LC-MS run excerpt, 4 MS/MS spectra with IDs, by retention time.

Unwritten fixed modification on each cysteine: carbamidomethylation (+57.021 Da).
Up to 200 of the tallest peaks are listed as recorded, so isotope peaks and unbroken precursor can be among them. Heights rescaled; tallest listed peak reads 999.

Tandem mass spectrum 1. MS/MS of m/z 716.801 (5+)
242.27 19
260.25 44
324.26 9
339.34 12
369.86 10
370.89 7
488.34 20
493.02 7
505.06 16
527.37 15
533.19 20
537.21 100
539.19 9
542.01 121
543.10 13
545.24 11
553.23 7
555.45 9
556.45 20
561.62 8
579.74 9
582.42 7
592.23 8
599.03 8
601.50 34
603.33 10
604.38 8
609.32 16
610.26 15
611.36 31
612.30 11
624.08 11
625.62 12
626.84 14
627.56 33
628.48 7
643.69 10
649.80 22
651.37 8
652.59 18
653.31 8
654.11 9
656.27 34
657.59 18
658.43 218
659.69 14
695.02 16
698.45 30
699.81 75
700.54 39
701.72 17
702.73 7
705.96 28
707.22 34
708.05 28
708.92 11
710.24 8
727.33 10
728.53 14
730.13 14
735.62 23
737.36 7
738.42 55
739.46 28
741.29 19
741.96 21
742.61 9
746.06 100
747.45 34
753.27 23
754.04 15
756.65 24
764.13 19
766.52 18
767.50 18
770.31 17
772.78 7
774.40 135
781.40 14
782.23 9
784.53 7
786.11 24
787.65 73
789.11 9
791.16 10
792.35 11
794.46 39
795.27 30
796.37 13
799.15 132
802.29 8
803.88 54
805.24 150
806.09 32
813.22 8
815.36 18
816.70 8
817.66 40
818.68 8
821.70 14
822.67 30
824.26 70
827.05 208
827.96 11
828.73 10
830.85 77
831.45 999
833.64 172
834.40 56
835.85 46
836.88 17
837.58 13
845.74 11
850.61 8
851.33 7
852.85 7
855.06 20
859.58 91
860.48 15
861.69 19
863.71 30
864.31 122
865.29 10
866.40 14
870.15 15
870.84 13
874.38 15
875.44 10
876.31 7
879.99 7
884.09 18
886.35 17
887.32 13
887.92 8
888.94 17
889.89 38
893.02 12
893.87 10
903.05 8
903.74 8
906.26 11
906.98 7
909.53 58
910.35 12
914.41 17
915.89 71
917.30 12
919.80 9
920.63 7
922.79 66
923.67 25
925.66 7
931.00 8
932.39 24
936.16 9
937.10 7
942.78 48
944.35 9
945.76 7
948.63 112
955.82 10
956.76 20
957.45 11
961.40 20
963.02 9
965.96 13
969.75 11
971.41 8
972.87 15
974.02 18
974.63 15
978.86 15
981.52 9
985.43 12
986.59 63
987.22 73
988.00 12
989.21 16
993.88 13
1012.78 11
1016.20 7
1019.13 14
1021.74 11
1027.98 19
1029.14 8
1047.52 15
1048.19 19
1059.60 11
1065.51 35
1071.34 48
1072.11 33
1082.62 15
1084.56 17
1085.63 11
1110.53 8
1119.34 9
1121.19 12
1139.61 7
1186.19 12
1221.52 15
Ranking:
#1 KIQASGETVGLHHFKPIKPLGSGDTGSVHLVELK: high, 99%
Calculated monoisotopic mass: 3578.9573 Da | Intensity explained: 20% | Bonds covered: 6 of 33 | Neutral mass: 3578.969 Da | Order taken from the database: K1-K18, P19-D24, T25-V28, V31-E32, L33-K34
Marked peaks:
260.25: y2
488.34: y4
601.50: y5
738.42: y6
542.01: y10++
805.24: y16++
986.59: b18++
658.43: b18+++
833.64: b24+++
948.63: b28+++
827.05: y23-H2O+++
739.46: y6 M+1

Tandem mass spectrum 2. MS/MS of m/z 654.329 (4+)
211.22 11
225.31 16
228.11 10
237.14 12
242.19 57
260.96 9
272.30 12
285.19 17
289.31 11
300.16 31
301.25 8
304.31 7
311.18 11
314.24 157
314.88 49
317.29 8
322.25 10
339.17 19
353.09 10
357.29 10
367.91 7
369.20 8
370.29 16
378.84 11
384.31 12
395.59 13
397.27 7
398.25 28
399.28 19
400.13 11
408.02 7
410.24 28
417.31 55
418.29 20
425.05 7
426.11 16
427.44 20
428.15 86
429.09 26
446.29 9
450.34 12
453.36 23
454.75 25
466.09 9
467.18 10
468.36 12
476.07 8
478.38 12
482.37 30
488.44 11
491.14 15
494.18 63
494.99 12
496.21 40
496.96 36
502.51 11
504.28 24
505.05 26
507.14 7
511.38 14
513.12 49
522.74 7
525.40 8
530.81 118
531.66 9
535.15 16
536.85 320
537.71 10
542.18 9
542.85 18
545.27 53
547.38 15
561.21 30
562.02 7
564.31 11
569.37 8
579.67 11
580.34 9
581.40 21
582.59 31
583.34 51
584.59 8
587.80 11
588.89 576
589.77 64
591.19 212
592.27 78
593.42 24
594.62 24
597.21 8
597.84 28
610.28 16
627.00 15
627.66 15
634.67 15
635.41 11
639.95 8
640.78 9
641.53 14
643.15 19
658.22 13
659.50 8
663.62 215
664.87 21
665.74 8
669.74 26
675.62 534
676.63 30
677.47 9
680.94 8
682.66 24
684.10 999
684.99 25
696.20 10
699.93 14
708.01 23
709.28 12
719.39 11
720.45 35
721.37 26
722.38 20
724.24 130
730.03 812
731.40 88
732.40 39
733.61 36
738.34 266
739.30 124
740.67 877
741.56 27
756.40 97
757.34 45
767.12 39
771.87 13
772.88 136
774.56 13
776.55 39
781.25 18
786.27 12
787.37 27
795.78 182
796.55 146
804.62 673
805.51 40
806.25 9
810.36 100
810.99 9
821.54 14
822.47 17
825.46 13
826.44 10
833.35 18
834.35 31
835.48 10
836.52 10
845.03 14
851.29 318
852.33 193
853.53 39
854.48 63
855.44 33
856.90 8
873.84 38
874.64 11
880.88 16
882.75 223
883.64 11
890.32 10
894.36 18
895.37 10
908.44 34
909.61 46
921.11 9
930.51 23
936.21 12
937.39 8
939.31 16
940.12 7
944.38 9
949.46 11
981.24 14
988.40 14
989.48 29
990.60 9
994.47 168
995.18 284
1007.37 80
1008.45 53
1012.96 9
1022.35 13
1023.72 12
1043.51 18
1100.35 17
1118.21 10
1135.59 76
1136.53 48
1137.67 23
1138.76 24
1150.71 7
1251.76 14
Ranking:
#1 GELQYFIGVQLDGSDHVEPLQNR: high, 99%
Calculated monoisotopic mass: 2613.2823 Da | Intensity explained: 66% | Bonds covered: 13 of 22 | Neutral mass: 2613.287 Da | Order taken from the database: G1-E2, D12-V17, P19-L20, Q21-R23
Marked peaks:
417.31: y3
314.24: y5++
756.40: y6
684.10: y12++
740.67: y13++
804.62: y14++
536.85: y14+++
882.75: y16++
588.89: y16+++
675.62: y18+++
730.03: y19+++
810.36: y21+++
300.16: b3
428.15: b4
591.19: b5
738.34: b6
851.29: b7
908.44: b8
1007.37: b9
1135.59: b10
994.47: b18++
731.40: y13-H2O++
410.24: b4-H2O
834.35: b7-NH3
989.48: b9-H2O
795.78: y14-H2O++ or y14-NH3++
418.29: y3 M+1
429.09: b4 M+1
592.27: b5 M+1
739.30: b6 M+1
757.34: y6 M+1
835.48: b7-NH3 M+1
852.33: b7 M+1
990.60: b9-H2O M+1
1008.45: b9 M+1
1136.53: b10 M+1

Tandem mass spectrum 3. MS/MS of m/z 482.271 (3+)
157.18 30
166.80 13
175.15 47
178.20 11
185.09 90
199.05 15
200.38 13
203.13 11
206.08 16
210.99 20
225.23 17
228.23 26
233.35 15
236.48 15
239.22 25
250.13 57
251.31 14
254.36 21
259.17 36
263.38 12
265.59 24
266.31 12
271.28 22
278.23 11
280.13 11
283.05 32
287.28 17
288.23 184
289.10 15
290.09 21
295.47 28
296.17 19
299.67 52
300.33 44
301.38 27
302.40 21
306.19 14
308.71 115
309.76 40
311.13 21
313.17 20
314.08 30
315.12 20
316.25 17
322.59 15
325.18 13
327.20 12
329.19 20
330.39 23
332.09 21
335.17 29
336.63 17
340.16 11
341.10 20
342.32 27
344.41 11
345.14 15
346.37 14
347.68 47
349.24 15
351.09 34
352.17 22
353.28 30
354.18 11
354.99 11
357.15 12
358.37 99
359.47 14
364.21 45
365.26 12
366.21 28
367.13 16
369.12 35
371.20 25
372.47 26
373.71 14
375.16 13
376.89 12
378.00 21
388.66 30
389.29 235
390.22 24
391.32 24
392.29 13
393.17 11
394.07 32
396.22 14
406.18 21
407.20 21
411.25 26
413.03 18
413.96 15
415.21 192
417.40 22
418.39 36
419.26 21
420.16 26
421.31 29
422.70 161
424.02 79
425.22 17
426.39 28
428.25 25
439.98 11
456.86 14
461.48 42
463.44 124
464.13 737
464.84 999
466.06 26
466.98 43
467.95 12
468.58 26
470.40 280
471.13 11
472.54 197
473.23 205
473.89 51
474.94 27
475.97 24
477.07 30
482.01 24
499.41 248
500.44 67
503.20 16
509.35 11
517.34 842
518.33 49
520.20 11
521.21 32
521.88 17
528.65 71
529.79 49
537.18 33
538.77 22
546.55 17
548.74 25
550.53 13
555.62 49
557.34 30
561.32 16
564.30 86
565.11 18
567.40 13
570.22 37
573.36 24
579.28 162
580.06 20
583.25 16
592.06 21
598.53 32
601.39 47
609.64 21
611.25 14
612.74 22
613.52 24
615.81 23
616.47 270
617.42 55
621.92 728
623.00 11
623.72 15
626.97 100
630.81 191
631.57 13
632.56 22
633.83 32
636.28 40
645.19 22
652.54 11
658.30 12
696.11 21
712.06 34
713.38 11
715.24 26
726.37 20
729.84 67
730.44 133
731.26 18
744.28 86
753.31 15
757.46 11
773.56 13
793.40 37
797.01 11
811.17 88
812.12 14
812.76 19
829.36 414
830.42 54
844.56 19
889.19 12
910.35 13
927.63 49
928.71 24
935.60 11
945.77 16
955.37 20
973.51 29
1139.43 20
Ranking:
#1 ALDSITEVVQTIR: high, 99%
Calculated monoisotopic mass: 1443.7933 Da | Intensity explained: 52% | Bonds covered: 9 of 12 | Neutral mass: 1443.791 Da | Order taken from the database: A1-L2, D3-I5
Marked peaks:
175.15: y1
288.23: y2
389.29: y3
517.34: y4
616.47: y5
308.71: y5++
358.37: y6++
422.70: y7++
473.23: y8++
630.81: y11++
185.09: b2
601.39: b6
730.44: b7
829.36: b8
415.21: b8++
464.84: b9++
579.28: b11++
499.41: y4-H2O
564.30: y10-H2O++
621.92: y11-H2O++
626.97: b12-H2O++
390.22: y3 M+1
518.33: y4 M+1
617.42: y5 M+1
731.26: b7 M+1
830.42: b8 M+1

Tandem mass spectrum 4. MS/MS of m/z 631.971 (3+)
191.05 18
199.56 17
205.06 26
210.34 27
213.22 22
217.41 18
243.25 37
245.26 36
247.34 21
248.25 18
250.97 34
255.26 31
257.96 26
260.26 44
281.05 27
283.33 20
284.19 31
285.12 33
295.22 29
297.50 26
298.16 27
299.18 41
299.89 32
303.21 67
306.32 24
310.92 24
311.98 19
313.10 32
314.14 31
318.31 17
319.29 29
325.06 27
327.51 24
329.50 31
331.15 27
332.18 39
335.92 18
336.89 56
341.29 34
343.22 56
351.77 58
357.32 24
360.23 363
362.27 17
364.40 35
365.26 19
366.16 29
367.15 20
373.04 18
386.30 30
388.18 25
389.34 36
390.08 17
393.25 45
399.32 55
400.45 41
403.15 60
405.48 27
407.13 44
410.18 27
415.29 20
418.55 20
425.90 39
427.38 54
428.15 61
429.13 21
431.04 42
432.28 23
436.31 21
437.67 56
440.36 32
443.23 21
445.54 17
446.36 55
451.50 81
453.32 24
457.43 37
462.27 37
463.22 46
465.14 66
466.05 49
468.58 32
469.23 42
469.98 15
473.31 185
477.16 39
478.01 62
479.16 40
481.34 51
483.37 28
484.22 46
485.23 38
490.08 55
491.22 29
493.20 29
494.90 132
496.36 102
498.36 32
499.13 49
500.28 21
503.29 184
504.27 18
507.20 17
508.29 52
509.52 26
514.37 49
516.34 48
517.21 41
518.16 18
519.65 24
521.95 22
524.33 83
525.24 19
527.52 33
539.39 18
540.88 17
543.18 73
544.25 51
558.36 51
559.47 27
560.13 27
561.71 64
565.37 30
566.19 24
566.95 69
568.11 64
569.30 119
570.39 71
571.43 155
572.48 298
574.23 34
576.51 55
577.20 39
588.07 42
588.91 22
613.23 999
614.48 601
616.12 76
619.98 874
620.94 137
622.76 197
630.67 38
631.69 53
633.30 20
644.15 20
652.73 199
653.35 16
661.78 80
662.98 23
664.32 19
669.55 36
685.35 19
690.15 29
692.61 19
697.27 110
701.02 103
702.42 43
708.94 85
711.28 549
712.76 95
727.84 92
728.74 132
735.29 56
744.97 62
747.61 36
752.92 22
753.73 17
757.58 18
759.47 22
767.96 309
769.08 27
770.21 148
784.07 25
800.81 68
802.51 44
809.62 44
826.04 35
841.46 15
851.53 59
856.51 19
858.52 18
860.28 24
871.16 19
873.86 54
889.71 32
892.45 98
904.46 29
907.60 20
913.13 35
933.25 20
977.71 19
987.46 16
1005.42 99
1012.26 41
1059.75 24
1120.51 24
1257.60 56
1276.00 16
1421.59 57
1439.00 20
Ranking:
#1 M[+15.9949]EPEELM[+15.9949]LSTEVIGQR: high, 99%
Calculated monoisotopic mass: 1892.8860 Da | Intensity explained: 20% | Bonds covered: 7 of 15 | Neutral mass: 1892.891 Da | Order taken from the database: M1-M7, T10-E11, Q15-R16
Marked peaks:
303.21: y2
360.23: y3
473.31: y4
572.48: y5
802.51: y7
892.45: b7
1005.42: b8
661.78: b11++
1421.59: b12
711.28: b12++
767.96: b13++
652.73: b11-H2O++
503.29: b4 or b8++

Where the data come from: This one is from Arabidopsis thaliana. The study examines autophosphorylation sites of recombinant Arabidopsis phototropin2 (Phot2). Wild-type Phot2 or a kinase-dead derivative (Phot2-DN) was incubated with ATP under different conditions, such as blue light or darkness, and then analysed for phosphorylation. The peptides result from digestion with trypsin. Acquisition: CID on LTQ Orbitrap. The fragment scans are low resolution (about ±0.5 m/z).